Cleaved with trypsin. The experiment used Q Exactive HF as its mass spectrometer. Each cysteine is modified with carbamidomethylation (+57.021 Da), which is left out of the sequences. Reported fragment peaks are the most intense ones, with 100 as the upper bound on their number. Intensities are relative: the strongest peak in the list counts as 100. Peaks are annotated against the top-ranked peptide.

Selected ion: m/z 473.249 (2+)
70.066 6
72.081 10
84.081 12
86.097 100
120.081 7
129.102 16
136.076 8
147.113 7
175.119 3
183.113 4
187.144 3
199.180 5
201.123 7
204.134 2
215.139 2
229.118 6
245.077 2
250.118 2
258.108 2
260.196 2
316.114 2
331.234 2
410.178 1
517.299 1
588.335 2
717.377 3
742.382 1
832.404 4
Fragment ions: 147.113: y1, 260.196: y2, 331.234: y3, 517.299: y5, 588.335: y6, 717.377: y7, 832.404: y8, 229.118: b2, 129.102: y1-18, 201.123: a2, 245.077: int(DE), 258.108: int(AAD), 316.114: int(DEA), 84.081: imm(K-17), 86.097: imm(L/I)
Best match: IDEAADALK [0.99]
Modified residues: none
Elemental formula: C40H68N10O16
Share of listed intensity explained: 76%
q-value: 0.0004